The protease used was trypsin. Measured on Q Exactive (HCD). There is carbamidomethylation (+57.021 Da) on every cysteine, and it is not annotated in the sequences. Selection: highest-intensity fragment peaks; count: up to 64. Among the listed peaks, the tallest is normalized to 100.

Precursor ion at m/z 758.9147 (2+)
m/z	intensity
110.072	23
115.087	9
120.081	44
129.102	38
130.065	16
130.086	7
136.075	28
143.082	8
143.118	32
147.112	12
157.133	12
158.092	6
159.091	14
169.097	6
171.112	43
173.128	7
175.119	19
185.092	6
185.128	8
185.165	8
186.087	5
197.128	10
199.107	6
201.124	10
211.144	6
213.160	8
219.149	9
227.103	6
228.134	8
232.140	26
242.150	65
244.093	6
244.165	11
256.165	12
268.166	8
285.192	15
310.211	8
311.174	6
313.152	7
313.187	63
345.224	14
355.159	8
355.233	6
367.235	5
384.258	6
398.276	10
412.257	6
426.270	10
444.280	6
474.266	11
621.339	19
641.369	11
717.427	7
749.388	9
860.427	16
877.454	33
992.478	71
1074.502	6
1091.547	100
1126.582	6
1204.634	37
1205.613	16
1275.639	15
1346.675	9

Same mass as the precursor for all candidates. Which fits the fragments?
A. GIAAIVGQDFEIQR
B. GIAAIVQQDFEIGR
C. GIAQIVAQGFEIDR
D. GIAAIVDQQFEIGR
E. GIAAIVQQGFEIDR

D, namely GIAAIVDQQFEIGR.

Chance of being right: 90%
Explained peaks:
- int. AA-CO, 115.087
- imm. F, 120.081
- int. AA, 143.082
- a2+, 143.118
- int. IA-CO, 157.133
- y1-NH3+, 158.092
- b2+, 171.112
- y1+, 175.119
- int. IA, 185.128
- int. IV-CO, 185.165
- int. IV, 213.160
- y2+, 232.140
- b3+, 242.150
- int. DQ, 244.093
- int. IAA, 256.165
- a4+, 285.192
- b4+, 313.187
- y3+, 345.224
- int. AAIV, 355.233
- a5+, 398.276
- b5+, 426.270
- y4+, 474.266
- y5+, 621.339
- y6+, 749.388
- y7-NH3+, 860.427
- y7+, 877.454
- y8+, 992.478
- y9+, 1091.547
- y10+, 1204.634